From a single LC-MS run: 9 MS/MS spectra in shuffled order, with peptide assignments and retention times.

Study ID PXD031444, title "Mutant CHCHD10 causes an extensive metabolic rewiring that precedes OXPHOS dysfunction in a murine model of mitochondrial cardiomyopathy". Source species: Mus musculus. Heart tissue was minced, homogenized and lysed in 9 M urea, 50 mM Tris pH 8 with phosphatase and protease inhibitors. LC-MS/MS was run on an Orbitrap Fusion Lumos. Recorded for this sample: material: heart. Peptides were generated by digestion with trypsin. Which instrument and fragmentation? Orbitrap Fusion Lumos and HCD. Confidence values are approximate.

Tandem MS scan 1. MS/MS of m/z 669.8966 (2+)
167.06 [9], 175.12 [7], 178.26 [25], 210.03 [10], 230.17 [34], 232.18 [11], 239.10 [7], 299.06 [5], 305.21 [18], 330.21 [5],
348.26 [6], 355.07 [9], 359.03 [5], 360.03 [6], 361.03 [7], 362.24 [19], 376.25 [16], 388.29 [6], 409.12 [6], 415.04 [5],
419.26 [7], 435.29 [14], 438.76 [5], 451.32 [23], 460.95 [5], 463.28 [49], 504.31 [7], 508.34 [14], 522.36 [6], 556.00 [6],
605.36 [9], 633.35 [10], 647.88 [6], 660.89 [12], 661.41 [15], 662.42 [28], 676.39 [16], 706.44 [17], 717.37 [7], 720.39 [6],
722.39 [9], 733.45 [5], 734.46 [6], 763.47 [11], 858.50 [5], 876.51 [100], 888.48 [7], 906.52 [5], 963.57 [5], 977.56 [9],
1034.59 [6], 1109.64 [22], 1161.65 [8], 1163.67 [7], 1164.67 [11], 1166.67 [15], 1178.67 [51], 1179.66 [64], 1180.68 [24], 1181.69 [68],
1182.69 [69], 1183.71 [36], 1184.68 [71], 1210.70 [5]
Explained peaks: y1 at 451.32, y2 at 508.34, y4 at 706.44, y5 at 763.47, y6 at 876.51, y6(2+) at 438.76, y7 at 977.56, b1 at 362.24, b2 at 463.28, b4 at 633.35, b7 at 888.48, y6-18 at 858.50, a2 at 435.29, a4 at 605.36, p-18(2+) at 660.89, whole tag at 305.21
Proposed peptide: (tmtpro)-GTP(ox)GPTGK(tmtpro) (0.90)
Elution time: 16.9 minutes

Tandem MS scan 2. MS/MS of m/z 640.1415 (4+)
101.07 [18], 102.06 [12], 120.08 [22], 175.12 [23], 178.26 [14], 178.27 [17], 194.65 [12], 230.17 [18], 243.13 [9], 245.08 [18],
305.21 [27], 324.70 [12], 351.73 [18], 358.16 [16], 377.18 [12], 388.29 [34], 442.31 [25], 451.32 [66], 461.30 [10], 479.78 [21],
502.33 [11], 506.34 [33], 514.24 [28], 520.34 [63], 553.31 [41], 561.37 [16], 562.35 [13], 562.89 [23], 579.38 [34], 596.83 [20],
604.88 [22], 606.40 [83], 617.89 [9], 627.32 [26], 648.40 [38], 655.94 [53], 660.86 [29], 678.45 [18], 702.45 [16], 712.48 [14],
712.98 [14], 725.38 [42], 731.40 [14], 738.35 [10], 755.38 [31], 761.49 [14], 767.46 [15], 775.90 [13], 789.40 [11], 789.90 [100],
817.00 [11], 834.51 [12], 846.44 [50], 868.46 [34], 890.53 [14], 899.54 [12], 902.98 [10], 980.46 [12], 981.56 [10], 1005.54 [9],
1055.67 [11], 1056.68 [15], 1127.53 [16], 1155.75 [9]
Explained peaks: y1 at 451.32, y2(2+) at 442.31, y3(2+) at 506.34, y4(2+) at 562.89, y5(2+) at 606.40, y6(2+) at 655.94, y7(2+) at 712.48, y9(2+) at 834.51, b2 at 520.34, b3 at 648.40, b3(2+) at 324.70, b4 at 761.49, b5 at 890.53, b2-18 at 502.33, int LED at 358.16, Imm-Q at 101.07, Imm-E at 102.06, whole tag at 305.21, y7(2+) 13C at 712.98
Proposed peptide: SK(tmtpro)QLEDELVSLQK(tmtpro)K(tmtpro) (0.99)
Elution time: 58.7 minutes

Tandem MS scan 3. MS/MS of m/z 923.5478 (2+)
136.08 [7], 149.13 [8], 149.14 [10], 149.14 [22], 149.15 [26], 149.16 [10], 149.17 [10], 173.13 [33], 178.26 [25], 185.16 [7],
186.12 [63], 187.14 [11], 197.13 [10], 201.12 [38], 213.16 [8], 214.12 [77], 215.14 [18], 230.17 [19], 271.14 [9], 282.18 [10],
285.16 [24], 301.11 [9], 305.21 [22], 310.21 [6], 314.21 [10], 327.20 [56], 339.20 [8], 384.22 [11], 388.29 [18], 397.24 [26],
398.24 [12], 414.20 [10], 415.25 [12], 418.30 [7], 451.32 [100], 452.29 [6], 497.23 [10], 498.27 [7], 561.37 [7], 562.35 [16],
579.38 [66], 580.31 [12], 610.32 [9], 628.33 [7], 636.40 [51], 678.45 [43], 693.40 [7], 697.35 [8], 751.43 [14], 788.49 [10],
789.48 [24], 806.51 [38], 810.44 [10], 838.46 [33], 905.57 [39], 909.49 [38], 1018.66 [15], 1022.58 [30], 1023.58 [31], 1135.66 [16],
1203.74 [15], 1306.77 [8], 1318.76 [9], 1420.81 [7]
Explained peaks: y1 at 451.32, y2 at 579.38, y3 at 678.45, y4 at 806.51, y5 at 905.57, y6 at 1018.66, y9 at 1203.74, y10 at 1318.76, b2 at 201.12, b3 at 314.21, b4 at 415.25, y2-18 at 561.37, y2-17 at 562.35, y4-18 at 788.49, y4-17 at 789.48, b4-18 at 397.24, b9-18 at 810.44, b11-18 at 1022.58, a2 at 173.13, int DGGA at 301.11, int VQV at 327.20, whole tag at 305.21, b11-18 13C at 1023.58
Proposed peptide: SIITLDGGALVQVQK(tmtpro) (0.90)
Elution time: 73.2 minutes

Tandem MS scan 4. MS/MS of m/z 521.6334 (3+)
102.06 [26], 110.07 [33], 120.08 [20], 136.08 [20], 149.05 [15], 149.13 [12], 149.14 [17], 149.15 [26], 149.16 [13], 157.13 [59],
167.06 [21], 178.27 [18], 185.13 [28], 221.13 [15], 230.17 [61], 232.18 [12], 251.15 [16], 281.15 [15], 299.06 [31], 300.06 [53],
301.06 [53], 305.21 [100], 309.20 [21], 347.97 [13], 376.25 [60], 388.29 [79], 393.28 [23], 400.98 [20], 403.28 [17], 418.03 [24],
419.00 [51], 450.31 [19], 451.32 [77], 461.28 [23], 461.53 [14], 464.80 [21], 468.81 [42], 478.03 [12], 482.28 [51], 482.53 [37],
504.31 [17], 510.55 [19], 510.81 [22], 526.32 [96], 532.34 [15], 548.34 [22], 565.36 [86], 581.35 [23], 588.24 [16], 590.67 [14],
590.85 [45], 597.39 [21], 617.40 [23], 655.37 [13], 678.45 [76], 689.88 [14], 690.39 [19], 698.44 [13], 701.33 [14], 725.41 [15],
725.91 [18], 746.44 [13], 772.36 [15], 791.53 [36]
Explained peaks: y1 at 451.32, y2 at 565.36, y3 at 678.45, y4 at 791.53, y5(2+) at 464.80, y9(2+) at 689.88, y10(2+) at 725.41, b2 at 185.13, b7 at 772.36, y2-17 at 548.34, a2 at 157.13, Imm-H at 110.07, Imm-F at 120.08, whole tag at 305.21, y9(2+) 13C at 690.39, y10(2+) 13C at 725.91
Proposed peptide: IADFSTHLINK(tmtpro) (0.99)
Elution time: 49.8 minutes

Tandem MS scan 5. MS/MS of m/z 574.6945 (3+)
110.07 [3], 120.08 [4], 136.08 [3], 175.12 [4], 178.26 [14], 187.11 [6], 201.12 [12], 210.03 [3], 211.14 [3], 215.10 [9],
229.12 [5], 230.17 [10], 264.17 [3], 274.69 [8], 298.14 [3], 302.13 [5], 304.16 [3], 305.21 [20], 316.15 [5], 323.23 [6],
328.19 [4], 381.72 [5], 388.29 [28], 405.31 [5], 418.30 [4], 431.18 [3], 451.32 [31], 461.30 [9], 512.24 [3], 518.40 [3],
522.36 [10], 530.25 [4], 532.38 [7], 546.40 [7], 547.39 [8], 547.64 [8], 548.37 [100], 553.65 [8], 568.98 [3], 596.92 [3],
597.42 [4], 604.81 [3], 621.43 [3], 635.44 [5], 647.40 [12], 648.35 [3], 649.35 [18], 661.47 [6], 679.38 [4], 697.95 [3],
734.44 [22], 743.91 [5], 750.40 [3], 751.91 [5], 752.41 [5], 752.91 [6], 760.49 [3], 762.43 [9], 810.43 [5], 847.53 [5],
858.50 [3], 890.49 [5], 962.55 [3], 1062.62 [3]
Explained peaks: y1 at 451.32, y2 at 548.37, y2(2+) at 274.69, y4(2+) at 547.39, y5(2+) at 596.92, y7(2+) at 697.95, b2 at 215.10, b3 at 328.19, b5 at 530.25, b5-18 at 512.24, a2 at 187.11, int DIS-18 at 298.14, int SDV at 302.13, int DIS at 316.15, int DISD at 431.18, int DVK(tmtpro) at 647.40, int SDVK(tmtpro) at 734.44, int DVK(tmtpro)I at 760.49, whole tag at 305.21, y5(2+) 13C at 597.42
Proposed peptide: VDISDVK(tmtpro)IPK(tmtpro) (0.99)
Elution time: 55.5 minutes

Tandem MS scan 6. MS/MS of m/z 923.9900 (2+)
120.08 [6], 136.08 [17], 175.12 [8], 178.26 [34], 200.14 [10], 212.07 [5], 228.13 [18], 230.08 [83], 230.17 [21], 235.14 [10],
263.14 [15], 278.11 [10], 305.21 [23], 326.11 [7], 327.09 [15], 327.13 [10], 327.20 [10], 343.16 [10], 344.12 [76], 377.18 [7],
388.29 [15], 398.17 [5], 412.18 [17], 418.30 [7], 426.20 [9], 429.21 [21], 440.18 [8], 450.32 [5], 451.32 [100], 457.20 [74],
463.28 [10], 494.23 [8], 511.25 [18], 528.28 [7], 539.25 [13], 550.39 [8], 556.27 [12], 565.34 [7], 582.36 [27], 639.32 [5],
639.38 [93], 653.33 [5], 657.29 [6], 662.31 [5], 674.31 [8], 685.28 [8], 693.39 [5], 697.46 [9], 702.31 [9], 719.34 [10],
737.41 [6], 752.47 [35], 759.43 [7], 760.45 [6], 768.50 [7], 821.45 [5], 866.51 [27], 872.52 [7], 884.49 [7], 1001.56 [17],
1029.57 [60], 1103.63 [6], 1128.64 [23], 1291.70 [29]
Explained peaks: y1 at 451.32, y2 at 582.36, y3 at 639.38, y4 at 752.47, y5 at 866.51, y6 at 1029.57, y7 at 1128.64, y8 at 1291.70, b2 at 230.08, b3 at 344.12, b4 at 457.20, b5 at 556.27, b6 at 719.34, y2-17 at 565.34, b2-18 at 212.07, b3-18 at 326.11, b3-17 at 327.09, b4-17 at 440.18, b5-17 at 539.25, b6-17 at 702.31, a4 at 429.21, a5 at 528.28, int NL-28 at 200.14, int NL at 228.13, int VY-28 at 235.14, int VY at 263.14, int YN at 278.11, int NLV at 327.20, int DNL at 343.16, int VYN at 377.18, int YVY at 426.20, Imm-Y at 136.08, whole tag at 305.21
Proposed peptide: NDNLVYVYNLGMK(tmtpro) (0.99)
Elution time: 74.1 minutes

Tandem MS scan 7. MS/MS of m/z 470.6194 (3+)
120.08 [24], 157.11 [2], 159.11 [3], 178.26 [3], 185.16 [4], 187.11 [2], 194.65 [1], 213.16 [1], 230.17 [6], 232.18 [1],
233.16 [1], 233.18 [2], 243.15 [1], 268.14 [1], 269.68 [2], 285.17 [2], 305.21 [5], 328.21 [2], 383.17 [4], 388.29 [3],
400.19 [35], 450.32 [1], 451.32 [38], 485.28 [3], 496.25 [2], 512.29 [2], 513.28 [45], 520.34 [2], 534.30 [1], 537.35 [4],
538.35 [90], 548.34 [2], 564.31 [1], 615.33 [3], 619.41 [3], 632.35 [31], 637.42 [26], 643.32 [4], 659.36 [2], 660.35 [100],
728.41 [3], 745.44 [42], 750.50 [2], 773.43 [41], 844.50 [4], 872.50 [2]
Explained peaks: y1 at 451.32, y2 at 538.35, y2(2+) at 269.68, y3 at 637.42, y4 at 750.50, b2 at 285.17, b3 at 400.19, b4 at 513.28, b5 at 660.35, b6 at 773.43, b7 at 872.50, y2-18 at 520.34, y3-18 at 619.41, b2-17 at 268.14, b3-17 at 383.17, b4-17 at 496.25, b5-17 at 643.32, a4 at 485.28, a5 at 632.35, a6 at 745.44, a7 at 844.50, int VS-28 at 159.11, int IV-28 at 185.16, int VS at 187.11, int IV at 213.16, Imm-F at 120.08, whole tag at 305.21
Proposed peptide: RQDLFIVSK(tmtpro) (0.99)
Elution time: 48.4 minutes

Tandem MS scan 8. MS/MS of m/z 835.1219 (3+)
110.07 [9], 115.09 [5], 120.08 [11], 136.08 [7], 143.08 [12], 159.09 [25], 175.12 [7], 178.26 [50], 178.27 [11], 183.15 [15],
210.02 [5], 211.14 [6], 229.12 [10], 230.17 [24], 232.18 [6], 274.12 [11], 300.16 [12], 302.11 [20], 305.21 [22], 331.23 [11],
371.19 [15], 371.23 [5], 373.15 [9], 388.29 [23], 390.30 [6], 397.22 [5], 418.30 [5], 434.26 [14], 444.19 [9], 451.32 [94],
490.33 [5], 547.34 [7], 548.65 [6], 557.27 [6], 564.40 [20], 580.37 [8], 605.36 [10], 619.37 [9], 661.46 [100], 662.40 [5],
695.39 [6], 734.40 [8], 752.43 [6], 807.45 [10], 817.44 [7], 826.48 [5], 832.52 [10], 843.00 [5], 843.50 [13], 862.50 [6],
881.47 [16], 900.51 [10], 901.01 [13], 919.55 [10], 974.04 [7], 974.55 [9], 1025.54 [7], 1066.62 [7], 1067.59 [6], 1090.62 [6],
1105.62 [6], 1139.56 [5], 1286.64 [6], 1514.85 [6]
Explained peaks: y1 at 451.32, y2 at 564.40, y3 at 661.46, y3(2+) at 331.23, y5 at 832.52, y6 at 919.55, y7 at 1066.62, y10(2+) at 843.00, y11(2+) at 900.51, y12(2+) at 974.04, b2 at 143.08, b4 at 371.19, b5 at 557.27, a2 at 115.09, int PI-28 at 183.15, int PI at 211.14, int ID at 229.12, int DW-28 at 274.12, int AID at 300.16, int DW at 302.11, int GK(tmtpro) at 490.33, int DGK(tmtpro) at 605.36, int GK(tmtpro)E at 619.37, int DGK(tmtpro)E at 734.40, int FDGK(tmtpro) at 752.43, Imm-F at 120.08, Imm-W at 159.09, whole tag at 305.21, y11(2+) 13C at 901.01, y12(2+) 13C at 974.55
Proposed peptide: AAIDWFDGK(tmtpro)EFSGNPIK(tmtpro) (0.99)
Elution time: 80.2 minutes

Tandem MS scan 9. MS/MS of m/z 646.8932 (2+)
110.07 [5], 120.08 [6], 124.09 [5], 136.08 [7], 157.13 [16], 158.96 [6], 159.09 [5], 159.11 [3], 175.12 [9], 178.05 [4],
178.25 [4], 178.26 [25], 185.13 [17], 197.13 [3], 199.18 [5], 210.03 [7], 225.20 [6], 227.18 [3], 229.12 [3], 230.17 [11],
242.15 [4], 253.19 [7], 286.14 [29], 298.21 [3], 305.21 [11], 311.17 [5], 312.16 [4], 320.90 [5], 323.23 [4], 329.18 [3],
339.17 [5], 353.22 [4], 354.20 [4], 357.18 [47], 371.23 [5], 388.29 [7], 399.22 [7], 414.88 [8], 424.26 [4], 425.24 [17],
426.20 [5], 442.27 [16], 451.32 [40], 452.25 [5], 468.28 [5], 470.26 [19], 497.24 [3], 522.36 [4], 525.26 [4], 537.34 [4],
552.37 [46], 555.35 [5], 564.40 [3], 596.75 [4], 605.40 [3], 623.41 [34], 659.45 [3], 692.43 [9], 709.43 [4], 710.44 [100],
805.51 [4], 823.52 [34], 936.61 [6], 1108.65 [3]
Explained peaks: y1 at 451.32, y2 at 552.37, y3 at 623.41, y4 at 710.44, y5 at 823.52, y6 at 936.61, y8 at 1108.65, b2 at 185.13, b3 at 242.15, b4 at 357.18, b5 at 470.26, y3-18 at 605.40, y4-18 at 692.43, y5-18 at 805.51, b4-18 at 339.17, b5-18 at 452.25, a2 at 157.13, a4 at 329.18, a5 at 442.27, int LI-28 at 199.18, int LI at 227.18, int DL at 229.12, int LGD at 286.14, int LGDL at 399.22, whole tag at 305.21
Proposed peptide: ALGDLISATK(tmtpro) (0.99)
Elution time: 56.9 minutes